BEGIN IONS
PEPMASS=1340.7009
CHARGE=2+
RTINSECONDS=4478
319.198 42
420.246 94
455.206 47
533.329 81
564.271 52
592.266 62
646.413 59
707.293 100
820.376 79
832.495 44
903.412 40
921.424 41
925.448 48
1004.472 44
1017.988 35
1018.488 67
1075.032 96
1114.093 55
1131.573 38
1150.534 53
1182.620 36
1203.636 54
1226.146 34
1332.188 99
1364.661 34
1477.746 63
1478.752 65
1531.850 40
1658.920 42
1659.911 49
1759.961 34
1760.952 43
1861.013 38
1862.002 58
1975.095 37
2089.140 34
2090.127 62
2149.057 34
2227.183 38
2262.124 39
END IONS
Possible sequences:
#1 MVSHHN[Deamidated]LTTGATLINEQWLLTTAK [99%]
Chemical formula: C118H190N32O37S | Monoisotopic mass: 2679.3690 Da | Precursor mass error: +6.8 ppm | Matched intensity: 70% | Stretches of unproven order: M1-H4, G10-A11, T12-L13, N15-Q17, T22-K24
Matched peaks: 319.20 = y3; 420.25 = y4; 455.21 = b4; 533.33 = y5; 564.27 = a5; 592.27 = b5; 646.41 = y6; 707.29 = b6; 820.38 = b7; 832.50 = y7; 903.41 = b8-H2O; 921.42 = b8; 1017.99 = b18 2+; 1018.49 = b18 2+ isotope; 1150.53 = b11; 1203.64 = y10; 1332.19 = precursor-NH3 2+; 1364.66 = b13; 1477.75 = b14; 1478.75 = b14 isotope; 1658.92 = y15; 1659.91 = y15 isotope; 1759.96 = y16; 1760.95 = y16 isotope; 1861.01 = y17; 1862.00 = y17 isotope

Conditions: The sample under study is from Homo sapiens. Frozen tissue, N-glycan release, ethanol protein precipitation; urea denaturation, DTT/IAA, Lys-C/trypsin digestion, C18 desalting; nanoAcquity UHPLC with Q Exactive Plus, data-dependent acquisition (top 15), label-free, technical triplicates. Experimental condition: material: lung tissue; clinical group: lung adenocarcinoma tumor; method: nanoLC-MS/MS, Q Exactive Plus, data-dependent, label-free. Protease used: trypsin. Fragmented by HCD.